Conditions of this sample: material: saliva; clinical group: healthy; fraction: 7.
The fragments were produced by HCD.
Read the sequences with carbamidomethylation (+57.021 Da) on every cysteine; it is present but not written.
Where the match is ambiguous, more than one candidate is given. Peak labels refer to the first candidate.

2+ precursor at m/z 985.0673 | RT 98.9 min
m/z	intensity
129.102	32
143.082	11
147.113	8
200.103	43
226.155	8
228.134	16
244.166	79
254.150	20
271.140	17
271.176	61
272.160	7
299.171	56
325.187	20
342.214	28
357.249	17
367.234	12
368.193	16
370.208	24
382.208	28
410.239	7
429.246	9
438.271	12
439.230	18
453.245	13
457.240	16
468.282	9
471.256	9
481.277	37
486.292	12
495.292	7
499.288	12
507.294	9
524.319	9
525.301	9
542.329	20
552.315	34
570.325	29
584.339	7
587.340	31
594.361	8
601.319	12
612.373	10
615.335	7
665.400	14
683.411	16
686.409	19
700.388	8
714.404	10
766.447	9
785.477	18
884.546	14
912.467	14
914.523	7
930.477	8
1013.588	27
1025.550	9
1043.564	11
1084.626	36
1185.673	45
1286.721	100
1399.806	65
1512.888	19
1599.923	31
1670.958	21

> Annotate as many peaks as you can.
| m/z | ion |
|---|---|
| 147.11 | y1 +K |
| 244.17 | y2 +P |
| 357.25 | y3 +I |
| 486.29 | y4 +E |
| 587.34 | y5 +T |
| 686.41 | y6 +V |
| 785.48 | y7 +V |
| 884.55 | y8 +V |
| 1013.59 | y9 +E |
| 1084.63 | y10 +A |
| 1185.67 | y11 +T |
| 1286.72 | y12 +T |
| 1399.81 | y13 +L |
| 1512.89 | y14 +L |
| 1599.92 | y15 +S |
| 1670.96 | y16 +A |
| 143.08 | b2 +AA |
| 200.10 | b3 +G |
| 299.17 | b4 +V |
| 370.21 | b5 +A |
| 457.24 | b6 +S |
| 570.33 | b7 +L |
| 683.41 | b8 +L |
| 129.10 | y1-H2O |
| 226.16 | y2-H2O |
| 468.28 | y4-H2O |
| 584.34 | y11-H2O^2+ |
| 439.23 | b6-H2O |
| 552.32 | b7-H2O |
| 665.40 | b8-H2O |
| 766.45 | b9-H2O |
| 271.18 | a4 |
| 342.21 | a5 |
| 429.25 | a6 |
| 542.33 | a7 |
| 228.13 | AGV internal |
| 254.15 | ASL-H2O internal |
| 272.16 | ASL internal |

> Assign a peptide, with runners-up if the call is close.
AAGVASLLTTAEVVVTEIPK (99%)